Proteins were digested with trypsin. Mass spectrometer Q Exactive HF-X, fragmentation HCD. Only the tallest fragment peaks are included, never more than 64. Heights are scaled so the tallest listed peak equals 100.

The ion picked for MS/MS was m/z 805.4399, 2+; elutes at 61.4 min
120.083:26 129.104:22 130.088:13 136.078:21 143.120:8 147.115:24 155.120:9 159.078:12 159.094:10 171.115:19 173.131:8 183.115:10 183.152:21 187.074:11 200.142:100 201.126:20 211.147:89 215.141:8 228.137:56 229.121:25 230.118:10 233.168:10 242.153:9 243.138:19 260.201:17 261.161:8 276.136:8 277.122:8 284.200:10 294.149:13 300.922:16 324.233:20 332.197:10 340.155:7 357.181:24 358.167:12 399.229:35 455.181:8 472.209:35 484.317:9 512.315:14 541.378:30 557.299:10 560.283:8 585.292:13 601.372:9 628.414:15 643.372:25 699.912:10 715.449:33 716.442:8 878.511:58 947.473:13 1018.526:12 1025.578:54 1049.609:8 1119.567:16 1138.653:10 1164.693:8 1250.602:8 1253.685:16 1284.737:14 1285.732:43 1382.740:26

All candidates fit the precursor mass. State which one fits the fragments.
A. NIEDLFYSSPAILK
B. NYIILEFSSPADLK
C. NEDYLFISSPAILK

The answer is A, NIEDLFYSSPAILK.

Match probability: 0.99
Fragment annotation:
147.115 → y1 +K
260.201 → y2 +L
541.378 → y5 +PAI
628.414 → y6 +S
715.449 → y7 +S
878.511 → y8 +Y
1025.578 → y9 +F
1138.653 → y10 +L
1253.685 → y11 +D
1382.740 → y12 +E
228.137 → b2 +NI
357.181 → b3 +E
472.209 → b4 +D
585.292 → b5 +L
129.104 → y1-H2O
130.088 → y1-NH3
340.155 → b3-NH3
455.181 → b4-NH3
200.142 → a2
557.299 → a5
201.126 → int DL-CO
215.141 → int IE-CO
229.121 → int DL
233.168 → int LF-CO
243.138 → int IE
261.161 → int LF
358.167 → int IED
120.083 → immonium F
136.078 → immonium Y